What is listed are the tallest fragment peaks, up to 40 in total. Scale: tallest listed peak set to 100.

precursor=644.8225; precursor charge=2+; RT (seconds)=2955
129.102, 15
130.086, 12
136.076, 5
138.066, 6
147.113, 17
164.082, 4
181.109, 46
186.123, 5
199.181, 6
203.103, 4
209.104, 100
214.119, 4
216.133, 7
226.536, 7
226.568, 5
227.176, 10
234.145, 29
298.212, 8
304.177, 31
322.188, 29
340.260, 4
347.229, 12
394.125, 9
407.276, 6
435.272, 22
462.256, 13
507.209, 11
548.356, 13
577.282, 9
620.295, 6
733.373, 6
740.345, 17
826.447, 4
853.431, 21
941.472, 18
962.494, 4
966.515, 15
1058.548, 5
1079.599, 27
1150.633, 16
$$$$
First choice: TEGLENDLIER
Probability correct: 60%
Fragment annotation:
m/z 1058.548: y9
m/z 203.103: a2
Looks chimeric with: HALIIYDDLSK (2+), giving y1 147.113, b2 209.104, y2 234.145, b3 322.188, y3 347.229, b4 435.272, y4 462.256, b5 548.356, y5 577.282, y6 740.345, b7 826.447, y7 853.431, b8 941.472, y8 966.515, y9 1079.599, y10 1150.633

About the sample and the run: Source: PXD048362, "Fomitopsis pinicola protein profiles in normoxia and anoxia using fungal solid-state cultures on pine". Material from Fomitopsis pinicola was analysed. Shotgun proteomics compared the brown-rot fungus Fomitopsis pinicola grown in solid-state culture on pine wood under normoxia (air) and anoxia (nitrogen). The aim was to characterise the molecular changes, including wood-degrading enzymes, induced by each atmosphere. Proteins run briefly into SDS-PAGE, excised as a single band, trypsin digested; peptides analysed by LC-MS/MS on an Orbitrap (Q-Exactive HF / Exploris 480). Proteolysis: trypsin. MS used: Orbitrap Exploris 480.